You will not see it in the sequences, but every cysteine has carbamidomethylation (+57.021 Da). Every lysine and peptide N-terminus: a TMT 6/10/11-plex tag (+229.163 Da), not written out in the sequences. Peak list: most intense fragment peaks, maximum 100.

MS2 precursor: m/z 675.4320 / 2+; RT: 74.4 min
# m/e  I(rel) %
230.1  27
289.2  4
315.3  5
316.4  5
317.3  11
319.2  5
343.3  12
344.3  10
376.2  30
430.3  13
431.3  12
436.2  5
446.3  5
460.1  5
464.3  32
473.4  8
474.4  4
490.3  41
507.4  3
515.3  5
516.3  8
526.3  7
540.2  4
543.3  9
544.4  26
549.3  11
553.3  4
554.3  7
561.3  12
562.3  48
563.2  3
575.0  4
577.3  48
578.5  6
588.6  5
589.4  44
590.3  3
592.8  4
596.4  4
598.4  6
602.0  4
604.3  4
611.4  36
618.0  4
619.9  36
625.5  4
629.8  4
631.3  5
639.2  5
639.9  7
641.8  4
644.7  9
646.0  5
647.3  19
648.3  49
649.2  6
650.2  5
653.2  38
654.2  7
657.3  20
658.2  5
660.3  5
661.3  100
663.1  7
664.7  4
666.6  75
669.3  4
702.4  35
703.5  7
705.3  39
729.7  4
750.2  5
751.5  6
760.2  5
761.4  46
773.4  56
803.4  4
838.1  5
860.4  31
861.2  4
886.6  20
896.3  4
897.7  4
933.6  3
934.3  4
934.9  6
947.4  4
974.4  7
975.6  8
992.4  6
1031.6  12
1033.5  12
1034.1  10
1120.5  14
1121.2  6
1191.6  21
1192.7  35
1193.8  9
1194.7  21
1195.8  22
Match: SFIALVNK
Confidence: almost certain, 99%
Alternative assignments: n/a
Mods: only the fixed ones | Molecular formula: C58[13C]8H110N12[15N]2O15 | Precursor error: +0.8 ppm | Backbone bonds with an ion: 7 of 7 | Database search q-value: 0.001 | Protein's organism: Mus musculus | Measured neutral mass: 1348.849 Da
Explained peaks:
- a1, 289.2
- b1, 317.3
- y1, 376.2
- a2, 436.2
- b2-H2O, 446.3
- b2, 464.3
- y2, 490.3
- a3, 549.3
- b3, 577.3
- b3+i, 578.5
- y3, 589.4
- y3+i, 590.3
- b4, 648.3
- b4+i, 649.2
- precursor-H2O^2, 666.6
- y4, 702.4
- y4+i, 703.5
- b5, 761.4
- y5, 773.4
- b6, 860.4
- b6+i, 861.2
- y6, 886.6
- y7, 1033.5

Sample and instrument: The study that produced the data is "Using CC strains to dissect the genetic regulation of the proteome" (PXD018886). The specimen is from Mus musculus. Conditions of this sample: material: liver; strain: Collaborative Cross inbred strains (mixed); mixed: 10 Collaborative Cross mice of both sexes plus pooled reference channel. Proteins were digested with trypsin. Instrument: Orbitrap Fusion Lumos, CID. Low-resolution MS/MS; allow 0.5 m/z on fragment masses.